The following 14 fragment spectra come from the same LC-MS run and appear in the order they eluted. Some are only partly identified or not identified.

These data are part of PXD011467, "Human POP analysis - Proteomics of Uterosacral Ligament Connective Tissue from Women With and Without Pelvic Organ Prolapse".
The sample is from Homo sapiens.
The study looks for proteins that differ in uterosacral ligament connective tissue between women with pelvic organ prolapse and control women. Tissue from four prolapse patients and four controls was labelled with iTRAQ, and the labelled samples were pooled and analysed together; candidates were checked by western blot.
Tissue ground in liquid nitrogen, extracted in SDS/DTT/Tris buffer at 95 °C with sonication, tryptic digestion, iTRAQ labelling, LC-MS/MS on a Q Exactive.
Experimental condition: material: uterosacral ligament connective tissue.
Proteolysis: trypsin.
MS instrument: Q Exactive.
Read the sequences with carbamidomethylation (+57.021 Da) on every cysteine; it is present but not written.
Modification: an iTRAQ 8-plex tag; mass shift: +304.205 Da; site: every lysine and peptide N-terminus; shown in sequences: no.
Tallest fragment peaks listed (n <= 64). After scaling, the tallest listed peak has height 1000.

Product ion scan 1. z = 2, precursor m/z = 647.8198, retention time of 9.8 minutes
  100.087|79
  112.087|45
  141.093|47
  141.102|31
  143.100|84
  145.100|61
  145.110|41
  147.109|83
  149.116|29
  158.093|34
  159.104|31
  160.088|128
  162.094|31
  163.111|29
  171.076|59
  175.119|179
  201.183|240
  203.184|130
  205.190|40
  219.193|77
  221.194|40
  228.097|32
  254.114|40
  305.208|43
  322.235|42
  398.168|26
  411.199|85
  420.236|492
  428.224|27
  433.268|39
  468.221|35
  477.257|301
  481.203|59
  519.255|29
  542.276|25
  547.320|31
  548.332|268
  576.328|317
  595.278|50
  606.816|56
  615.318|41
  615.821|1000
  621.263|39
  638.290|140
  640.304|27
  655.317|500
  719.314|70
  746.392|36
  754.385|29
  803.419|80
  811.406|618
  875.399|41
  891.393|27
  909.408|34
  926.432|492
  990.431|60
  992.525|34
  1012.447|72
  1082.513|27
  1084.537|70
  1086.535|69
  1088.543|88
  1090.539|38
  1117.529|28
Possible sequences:
1. DGVP(+15.99)GGP(+15.99)GM(+15.99)R | 65%
2. other | 35%
Measured neutral mass: 1293.625 Da
Matched peaks: immonium R-NH3 = 112.087 | y1-NH3 = 158.093 | y1 = 175.119 | P(+15.99)GG internal = 228.097 | P(+15.99)GGP(+15.99)G internal = 398.168 | b1 = 420.236 | y4-CH4SO = 428.224 | b2 = 477.257 | a3 = 548.332 | b3 = 576.328 | p-CH4SO++ = 615.821 | y7-CH4SO = 655.317 | y7 = 719.314 | b5 = 746.392 | y8-CH4SO = 754.385 | b6 = 803.419 | y9-CH4SO = 811.406 | y9 = 875.399

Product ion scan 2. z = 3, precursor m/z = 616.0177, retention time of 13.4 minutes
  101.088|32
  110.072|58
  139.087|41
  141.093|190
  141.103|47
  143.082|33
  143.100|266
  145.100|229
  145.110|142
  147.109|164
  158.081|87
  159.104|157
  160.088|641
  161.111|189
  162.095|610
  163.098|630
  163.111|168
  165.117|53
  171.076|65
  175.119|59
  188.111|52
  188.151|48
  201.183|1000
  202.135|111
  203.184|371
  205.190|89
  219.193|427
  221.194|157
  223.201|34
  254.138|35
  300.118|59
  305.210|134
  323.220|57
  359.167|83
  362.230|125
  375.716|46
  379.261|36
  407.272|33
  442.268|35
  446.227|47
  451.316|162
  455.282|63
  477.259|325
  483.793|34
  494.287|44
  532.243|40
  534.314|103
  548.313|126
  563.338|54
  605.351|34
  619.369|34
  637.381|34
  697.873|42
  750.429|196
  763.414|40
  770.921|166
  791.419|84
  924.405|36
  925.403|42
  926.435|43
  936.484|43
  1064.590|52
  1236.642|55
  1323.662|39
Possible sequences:
1. GDKGN(+0.98)QGEK | 30%
2. GDKGNQGEK picked at isotope +1 | 25%
3. GDKGNQ(+0.98)GEK | 10%
4. other | 35%
The extra dalton could be deamidation or an isotope peak.
Measured neutral mass: 1845.031 Da
Matched peaks for the first candidate: intact tag = 305.210 | b1 = 362.230 | y1 = 451.316 | b3++ = 455.282 | b2 = 477.259 | b4++ = 483.793 | y3-H2O = 619.369 | y3 = 637.381

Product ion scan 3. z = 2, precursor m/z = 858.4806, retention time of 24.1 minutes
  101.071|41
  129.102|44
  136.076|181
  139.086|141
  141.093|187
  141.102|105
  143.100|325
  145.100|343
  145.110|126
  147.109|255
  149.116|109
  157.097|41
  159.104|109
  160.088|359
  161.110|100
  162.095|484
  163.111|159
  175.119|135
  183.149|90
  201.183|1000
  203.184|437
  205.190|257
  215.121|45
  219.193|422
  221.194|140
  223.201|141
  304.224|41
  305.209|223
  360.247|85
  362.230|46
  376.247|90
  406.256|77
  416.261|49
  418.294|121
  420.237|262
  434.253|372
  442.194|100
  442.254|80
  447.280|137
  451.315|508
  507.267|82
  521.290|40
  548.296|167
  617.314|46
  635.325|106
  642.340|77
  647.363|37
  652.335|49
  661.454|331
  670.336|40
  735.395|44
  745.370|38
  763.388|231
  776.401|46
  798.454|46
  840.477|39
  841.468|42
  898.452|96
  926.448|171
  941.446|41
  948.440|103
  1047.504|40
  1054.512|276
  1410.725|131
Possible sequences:
1. ENSQYQPIK picked at isotope +1 | 99%
Molecular formula: C62[13C]14H123N19[15N]2O23 | Measured neutral mass: 1714.947 Da (M+1 peak)
Matched peaks: immonium Q = 101.071 | immonium Y = 136.076 | intact tag = 305.209 | a1 = 406.256 | b1 = 434.253 | y1 = 451.315 | b2 = 548.296 | b3-H2O = 617.314 | b3 = 635.325 | y3 = 661.454 | a4 = 735.395 | b4-H2O = 745.370 | b4 = 763.388 | a5 = 898.452 | b5 = 926.448 | b6 = 1054.512

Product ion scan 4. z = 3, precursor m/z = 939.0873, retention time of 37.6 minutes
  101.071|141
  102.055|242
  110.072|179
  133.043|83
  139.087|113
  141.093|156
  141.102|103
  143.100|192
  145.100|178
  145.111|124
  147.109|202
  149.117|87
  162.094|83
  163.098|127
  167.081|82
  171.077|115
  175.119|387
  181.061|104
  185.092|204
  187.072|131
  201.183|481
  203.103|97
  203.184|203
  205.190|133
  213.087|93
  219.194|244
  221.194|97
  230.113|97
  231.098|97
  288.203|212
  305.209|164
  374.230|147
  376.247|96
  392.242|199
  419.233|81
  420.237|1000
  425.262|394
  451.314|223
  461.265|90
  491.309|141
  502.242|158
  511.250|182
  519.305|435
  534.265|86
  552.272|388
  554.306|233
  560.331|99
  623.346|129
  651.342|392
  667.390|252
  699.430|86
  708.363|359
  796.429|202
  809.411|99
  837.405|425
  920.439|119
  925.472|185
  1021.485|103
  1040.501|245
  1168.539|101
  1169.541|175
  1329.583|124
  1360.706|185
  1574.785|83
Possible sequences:
1. SCVGETTESTQCEDEELEHLR picked at isotope +2 | 98%
Molecular formula: C105[13C]7H181N32[15N]O47S2 | Measured neutral mass: 2814.240 Da (M+2 peak)
Matched peaks: immonium Q = 101.071 | immonium E = 102.055 | immonium H = 110.072 | immonium C(cam) = 133.043 | y1 = 175.119 | TT-H2O internal = 185.092 | GE internal = 187.072 | TT internal = 203.103 | ET-H2O internal = 213.087 | TQ internal = 230.113 | ET internal = 231.098 | y2 = 288.203 | b1 = 392.242 | y3 = 425.262 | b2-H2O = 534.265 | b2 = 552.272 | y4 = 554.306 | a3 = 623.346 | b3 = 651.342 | y5 = 667.390 | b4 = 708.363 | y6 = 796.429 | a5 = 809.411 | b5 = 837.405 | b6-H2O = 920.439 | y7 = 925.472 | b7-H2O = 1021.485 | y8 = 1040.501 | b8 = 1168.539 | y9 = 1169.541 | y10 = 1329.583

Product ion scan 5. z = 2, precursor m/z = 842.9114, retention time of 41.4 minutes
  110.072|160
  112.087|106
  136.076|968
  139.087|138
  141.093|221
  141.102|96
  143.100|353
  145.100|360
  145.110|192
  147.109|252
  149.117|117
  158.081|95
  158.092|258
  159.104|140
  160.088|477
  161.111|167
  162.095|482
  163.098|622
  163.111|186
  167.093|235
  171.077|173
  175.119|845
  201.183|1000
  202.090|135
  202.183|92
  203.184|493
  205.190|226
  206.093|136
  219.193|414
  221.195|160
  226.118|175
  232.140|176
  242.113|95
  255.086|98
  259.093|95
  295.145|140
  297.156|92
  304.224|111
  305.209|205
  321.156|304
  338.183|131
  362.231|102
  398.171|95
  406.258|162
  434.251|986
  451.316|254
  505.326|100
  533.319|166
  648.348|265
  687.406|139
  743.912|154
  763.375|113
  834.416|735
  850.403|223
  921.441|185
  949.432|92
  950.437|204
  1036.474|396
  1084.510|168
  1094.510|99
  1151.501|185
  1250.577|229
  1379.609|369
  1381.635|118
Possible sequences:
1. EVDSDAYYVYR picked at isotope +1 | 99%
Molecular formula: C69[13C]7H110N17[15N]O25 | Measured neutral mass: 1683.808 Da (M+1 peak)
Matched peaks: immonium R-NH3 = 112.087 | immonium Y = 136.076 | y1-NH3 = 158.092 | y1 = 175.119 | y2-NH3 = 321.156 | y2 = 338.183 | AYY internal = 398.171 | a1 = 406.258 | b1 = 434.251 | a2 = 505.326 | b2 = 533.319 | b3 = 648.348 | y5 = 763.375 | y6 = 834.416 | b5 = 850.403 | b6 = 921.441 | y7 = 949.432 | y7 M+1 = 950.437 | y8 = 1036.474 | b7 = 1084.510 | y9 = 1151.501 | y10 = 1250.577

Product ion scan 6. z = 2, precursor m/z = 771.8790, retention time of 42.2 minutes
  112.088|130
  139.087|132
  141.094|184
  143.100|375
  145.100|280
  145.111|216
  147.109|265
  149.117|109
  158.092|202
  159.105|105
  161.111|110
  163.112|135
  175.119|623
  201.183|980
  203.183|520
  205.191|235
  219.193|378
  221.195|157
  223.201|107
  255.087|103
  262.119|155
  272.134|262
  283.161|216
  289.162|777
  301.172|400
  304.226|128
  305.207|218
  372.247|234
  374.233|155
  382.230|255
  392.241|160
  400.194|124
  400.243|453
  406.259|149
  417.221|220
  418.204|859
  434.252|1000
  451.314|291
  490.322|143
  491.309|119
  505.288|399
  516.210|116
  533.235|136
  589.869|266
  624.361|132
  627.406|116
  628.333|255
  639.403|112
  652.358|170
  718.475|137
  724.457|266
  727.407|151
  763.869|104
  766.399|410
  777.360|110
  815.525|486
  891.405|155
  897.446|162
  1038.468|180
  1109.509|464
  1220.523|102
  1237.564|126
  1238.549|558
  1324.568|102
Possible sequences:
1. EAFNMIDQ(+0.98)NR | 98%
Molecular formula: C58[13C]7H103N18[15N]O22S | Measured neutral mass: 1541.743 Da
Matched peaks: immonium R-NH3 = 112.088 | y1-NH3 = 158.092 | y1 = 175.119 | y2-NH3 = 272.134 | y2 = 289.162 | y3-H2O = 400.194 | a1 = 406.259 | y3 = 418.204 | b1 = 434.252 | b2 = 505.288 | y4-NH3 = 516.210 | y4 = 533.235 | a3 = 624.361 | b3 = 652.358 | b4 = 766.399 | y6 = 777.360 | y7 = 891.405 | b5 = 897.446 | y8 = 1038.468 | y9 = 1109.509 | b8-NH3 = 1237.564

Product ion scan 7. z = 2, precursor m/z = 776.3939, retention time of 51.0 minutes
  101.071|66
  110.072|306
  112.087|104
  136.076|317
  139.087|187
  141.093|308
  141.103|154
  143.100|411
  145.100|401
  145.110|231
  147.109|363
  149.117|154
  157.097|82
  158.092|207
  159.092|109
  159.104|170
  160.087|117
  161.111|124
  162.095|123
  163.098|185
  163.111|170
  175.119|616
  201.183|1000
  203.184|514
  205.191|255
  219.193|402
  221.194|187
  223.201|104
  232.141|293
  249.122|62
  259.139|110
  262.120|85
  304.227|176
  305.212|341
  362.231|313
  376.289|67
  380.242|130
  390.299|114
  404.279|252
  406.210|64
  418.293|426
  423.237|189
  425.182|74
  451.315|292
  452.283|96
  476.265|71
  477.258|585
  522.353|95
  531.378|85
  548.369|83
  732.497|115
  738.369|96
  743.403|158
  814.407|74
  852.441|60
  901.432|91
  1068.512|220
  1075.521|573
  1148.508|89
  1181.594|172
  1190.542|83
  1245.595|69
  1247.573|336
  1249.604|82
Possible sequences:
1. GN(+0.98)FNYVEFTR | 99%
Molecular formula: C64[13C]7H102N17[15N]O21 | Measured neutral mass: 1550.773 Da
Matched peaks: immonium R-NH3 = 112.087 | immonium Y = 136.076 | y1-NH3 = 158.092 | y1 = 175.119 | y2-NH3 = 259.139 | intact tag = 305.212 | b1 = 362.231 | y3-NH3 = 406.210 | y3 = 423.237 | FNY internal = 425.182 | b2 = 477.258 | b4 = 738.369 | y6 = 814.407 | b5 = 901.432 | y8 = 1075.521 | y9 = 1190.542

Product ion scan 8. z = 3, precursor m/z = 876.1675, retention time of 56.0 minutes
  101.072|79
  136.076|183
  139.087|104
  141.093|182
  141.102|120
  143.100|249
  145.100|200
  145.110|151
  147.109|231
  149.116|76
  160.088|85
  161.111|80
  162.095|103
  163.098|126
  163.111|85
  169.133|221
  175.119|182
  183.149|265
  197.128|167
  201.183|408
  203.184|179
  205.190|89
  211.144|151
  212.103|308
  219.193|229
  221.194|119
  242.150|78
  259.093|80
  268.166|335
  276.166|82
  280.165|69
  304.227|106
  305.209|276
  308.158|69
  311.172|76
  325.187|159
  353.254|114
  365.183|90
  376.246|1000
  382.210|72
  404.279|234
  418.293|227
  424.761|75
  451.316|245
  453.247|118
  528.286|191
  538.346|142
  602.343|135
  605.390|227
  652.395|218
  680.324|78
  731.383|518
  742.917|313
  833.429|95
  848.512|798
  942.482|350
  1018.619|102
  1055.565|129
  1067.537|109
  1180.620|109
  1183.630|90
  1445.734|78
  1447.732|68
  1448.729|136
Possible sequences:
1. APEEPNIQVNPLGIPVNSK picked at isotope +2 | 95%
Molecular formula: C103[13C]14H194N30[15N]2O35 | Measured neutral mass: 2625.481 Da (M+2 peak)
Matched peaks: immonium Q = 101.072 | PLG internal = 268.166 | intact tag = 305.209 | VNP internal = 311.172 | PNI internal = 325.187 | b1 = 376.246 | NPLG internal = 382.210 | y5++ = 424.761 | y1 = 451.316 | PNIQ internal = 453.247 | y2 = 538.346 | b3 = 602.343 | y3 = 652.395 | PEEPNI internal = 680.324 | b4 = 731.383 | y5 = 848.512 | b6 = 942.482 | y7 = 1018.619 | b7 = 1055.565 | b8 = 1183.630

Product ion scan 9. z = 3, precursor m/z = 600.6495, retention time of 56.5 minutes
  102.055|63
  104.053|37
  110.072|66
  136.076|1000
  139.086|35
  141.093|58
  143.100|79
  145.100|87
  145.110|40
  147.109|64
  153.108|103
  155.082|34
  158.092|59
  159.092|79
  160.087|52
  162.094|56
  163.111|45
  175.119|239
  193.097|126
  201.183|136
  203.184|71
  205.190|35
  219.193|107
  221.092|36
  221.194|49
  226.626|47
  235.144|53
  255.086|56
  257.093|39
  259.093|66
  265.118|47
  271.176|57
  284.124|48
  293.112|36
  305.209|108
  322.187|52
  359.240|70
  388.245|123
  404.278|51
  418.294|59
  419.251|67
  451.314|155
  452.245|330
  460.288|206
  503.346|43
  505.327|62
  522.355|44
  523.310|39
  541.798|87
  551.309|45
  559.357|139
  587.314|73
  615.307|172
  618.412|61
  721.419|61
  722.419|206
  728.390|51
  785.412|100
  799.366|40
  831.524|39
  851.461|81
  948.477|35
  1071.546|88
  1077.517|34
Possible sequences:
1. M(+15.99)YLGYEYVTAIR picked at isotope +1 | 99%
Molecular formula: C76[13C]7H127N18[15N]O23S | Measured neutral mass: 1798.927 Da (M+1 peak)
Matched peaks: immonium E = 102.055 | immonium M = 104.053 | immonium Y = 136.076 | y1-NH3 = 158.092 | y1 = 175.119 | GY-CO internal = 193.097 | GY internal = 221.092 | YE-CO internal = 265.118 | y2-NH3 = 271.176 | YE internal = 293.112 | y3 = 359.240 | b1 = 452.245 | y4 = 460.288 | b2-CH4SO = 551.309 | y5 = 559.357 | a2 = 587.314 | b2 = 615.307 | b4-CH4SO = 721.419 | y6 = 722.419 | b3 = 728.390 | b4 = 785.412 | y7 = 851.461 | b5 = 948.477 | y9 = 1071.546 | b6 = 1077.517

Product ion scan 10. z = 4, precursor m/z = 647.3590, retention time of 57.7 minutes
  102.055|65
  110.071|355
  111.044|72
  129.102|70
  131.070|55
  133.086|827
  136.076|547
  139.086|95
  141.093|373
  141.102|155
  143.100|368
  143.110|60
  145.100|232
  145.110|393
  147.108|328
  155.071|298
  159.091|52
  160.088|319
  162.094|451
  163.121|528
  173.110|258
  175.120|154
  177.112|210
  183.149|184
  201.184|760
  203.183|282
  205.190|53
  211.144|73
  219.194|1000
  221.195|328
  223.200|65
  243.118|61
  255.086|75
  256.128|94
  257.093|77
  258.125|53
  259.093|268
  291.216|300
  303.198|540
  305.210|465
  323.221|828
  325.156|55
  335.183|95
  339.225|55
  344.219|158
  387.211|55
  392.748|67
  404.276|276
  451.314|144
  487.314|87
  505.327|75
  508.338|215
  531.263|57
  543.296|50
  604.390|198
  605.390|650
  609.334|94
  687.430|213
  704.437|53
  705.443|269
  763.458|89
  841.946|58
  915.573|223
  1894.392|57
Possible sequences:
1. VTVTPIYTDGEGVSVSAPGK picked at isotope +1 | 90%
Molecular formula: C101[13C]14H189N27[15N]2O37 | Measured neutral mass: 2585.407 Da (M+1 peak)
Matched peaks: immonium E = 102.055 | immonium Y = 136.076 | SAP internal = 256.128 | y3++ = 303.198 | intact tag = 305.210 | b1 = 404.276 | y1 = 451.314 | b2-H2O = 487.314 | b2 = 505.327 | y2 = 508.338 | b3 = 604.390 | y3 = 605.390 | y10-NH3++ = 609.334 | b4-H2O = 687.430 | b4 = 705.443 | y5 = 763.458 | b6 = 915.573

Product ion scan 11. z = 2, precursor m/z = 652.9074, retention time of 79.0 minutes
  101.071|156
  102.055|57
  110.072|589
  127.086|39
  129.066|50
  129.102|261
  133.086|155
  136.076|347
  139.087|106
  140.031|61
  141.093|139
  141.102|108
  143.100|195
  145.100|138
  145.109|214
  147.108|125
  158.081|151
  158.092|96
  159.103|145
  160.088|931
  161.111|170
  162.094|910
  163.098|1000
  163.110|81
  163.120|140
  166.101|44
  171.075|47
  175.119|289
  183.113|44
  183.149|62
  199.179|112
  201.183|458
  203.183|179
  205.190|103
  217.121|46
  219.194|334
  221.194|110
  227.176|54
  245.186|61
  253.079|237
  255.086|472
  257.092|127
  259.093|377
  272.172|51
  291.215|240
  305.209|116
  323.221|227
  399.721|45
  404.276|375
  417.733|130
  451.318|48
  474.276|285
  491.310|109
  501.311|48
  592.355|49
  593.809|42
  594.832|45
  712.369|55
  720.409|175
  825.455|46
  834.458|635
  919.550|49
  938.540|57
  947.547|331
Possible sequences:
1. VSTQNLLLL | 85%
2. other | 15%
Molecular formula: C52[13C]7H105N14[15N]O17 | Measured neutral mass: 1303.800 Da
Matched peaks: immonium Q = 101.071 | y2-H2O = 227.176 | y2 = 245.186 | intact tag = 305.209 | b1 = 404.276 | b2 = 491.310 | b3 = 592.355 | b4 = 720.409 | b5 = 834.458 | a6 = 919.550 | b6 = 947.547

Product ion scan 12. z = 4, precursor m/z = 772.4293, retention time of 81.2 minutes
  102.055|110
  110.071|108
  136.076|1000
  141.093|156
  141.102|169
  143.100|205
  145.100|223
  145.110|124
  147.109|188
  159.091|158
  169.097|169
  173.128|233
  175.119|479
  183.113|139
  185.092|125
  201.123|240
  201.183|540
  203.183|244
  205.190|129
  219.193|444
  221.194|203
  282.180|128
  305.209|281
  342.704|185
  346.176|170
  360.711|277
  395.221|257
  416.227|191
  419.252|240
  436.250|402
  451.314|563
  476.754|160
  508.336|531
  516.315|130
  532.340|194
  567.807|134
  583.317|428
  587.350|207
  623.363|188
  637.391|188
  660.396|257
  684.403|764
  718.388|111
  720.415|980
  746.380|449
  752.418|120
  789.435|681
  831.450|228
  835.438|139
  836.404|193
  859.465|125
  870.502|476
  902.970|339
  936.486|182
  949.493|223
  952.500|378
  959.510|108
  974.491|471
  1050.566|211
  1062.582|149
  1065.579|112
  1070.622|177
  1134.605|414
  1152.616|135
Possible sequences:
1. MFYIDPEKGDIVTVVSPALLDR | 99%
Molecular formula: C127[13C]14H228N32[15N]2O40S | Measured neutral mass: 3085.688 Da
Matched peaks: immonium E = 102.055 | immonium Y = 136.076 | y1 = 175.119 | PAL internal = 282.180 | y6++ = 342.704 | b1 = 436.250 | y4 = 516.315 | b2 = 583.317 | y5 = 587.350 | y6 = 684.403 | a3 = 718.388 | b3 = 746.380 | PEKGD internal = 831.450 | b4 = 859.465 | y8 = 870.502 | b10++ = 902.970 | b11++ = 959.510 | b5 = 974.491 | b13-H2O++ = 1050.566 | y10 = 1070.622

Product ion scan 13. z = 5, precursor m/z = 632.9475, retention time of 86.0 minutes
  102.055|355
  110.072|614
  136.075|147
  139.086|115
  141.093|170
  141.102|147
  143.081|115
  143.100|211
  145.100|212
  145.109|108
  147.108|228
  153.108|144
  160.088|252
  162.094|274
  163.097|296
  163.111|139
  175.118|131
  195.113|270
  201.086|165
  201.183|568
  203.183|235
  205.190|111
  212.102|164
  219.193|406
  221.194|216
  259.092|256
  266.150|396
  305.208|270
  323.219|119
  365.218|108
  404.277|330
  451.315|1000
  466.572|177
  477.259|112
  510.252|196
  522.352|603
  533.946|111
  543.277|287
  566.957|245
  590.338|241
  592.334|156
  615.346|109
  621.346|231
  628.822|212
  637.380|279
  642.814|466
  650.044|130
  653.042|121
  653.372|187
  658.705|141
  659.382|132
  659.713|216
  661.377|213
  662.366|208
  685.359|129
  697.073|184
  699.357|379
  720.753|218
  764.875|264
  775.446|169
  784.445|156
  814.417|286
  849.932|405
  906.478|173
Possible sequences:
1. GDLSGHFEHLMVALVTPPAVFDAK picked at isotope +1 | 99%
Molecular formula: C131[13C]14H227N35[15N]2O39S | Measured neutral mass: 3159.701 Da (M+1 peak)
Matched peaks: immonium E = 102.055 | immonium H = 110.072 | PPA internal = 266.150 | PPAV internal = 365.218 | y1 = 451.315 | b10+++ = 466.572 | b2 = 477.259 | b11+++ = 510.252 | y2 = 522.352 | b12+++ = 543.277 | b13+++ = 566.957 | b3 = 590.338 | y3 = 637.380 | b9++ = 642.814 | b10++ = 699.357 | b11++ = 764.875 | y4 = 784.445 | b12++ = 814.417 | b13++ = 849.932 | b14++ = 906.478

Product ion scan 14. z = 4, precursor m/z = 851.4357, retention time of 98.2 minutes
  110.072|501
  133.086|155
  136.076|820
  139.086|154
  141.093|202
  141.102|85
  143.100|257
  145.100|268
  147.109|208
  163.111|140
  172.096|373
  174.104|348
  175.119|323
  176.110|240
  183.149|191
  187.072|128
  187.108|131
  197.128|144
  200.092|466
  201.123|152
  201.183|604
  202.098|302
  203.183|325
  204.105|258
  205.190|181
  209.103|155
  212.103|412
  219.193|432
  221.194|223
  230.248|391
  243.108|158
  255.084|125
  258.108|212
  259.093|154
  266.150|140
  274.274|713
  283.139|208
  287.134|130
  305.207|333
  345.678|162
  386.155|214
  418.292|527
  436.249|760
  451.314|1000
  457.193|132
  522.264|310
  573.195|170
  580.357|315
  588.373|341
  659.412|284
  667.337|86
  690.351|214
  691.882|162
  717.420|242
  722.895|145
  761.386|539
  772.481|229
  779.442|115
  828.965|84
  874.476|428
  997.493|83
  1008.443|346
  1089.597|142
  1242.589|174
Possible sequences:
1. GCPAALPLSN(+0.98)LYETLGVVGSTTTQLYTDR | 75%
2. GCPAALPLSNLYETLGVVGSTTTQLYTDR picked at isotope +1 | 15%
The extra dalton could be deamidation or an isotope peak.
Measured neutral mass: 3401.714 Da
Matched peaks for the first candidate: immonium Y = 136.076 | y1 = 175.119 | b2 = 522.264 | y5 = 667.337 | b4 = 690.351 | b5 = 761.386 | b6 = 874.476 | y8 = 997.493 | y11 = 1242.589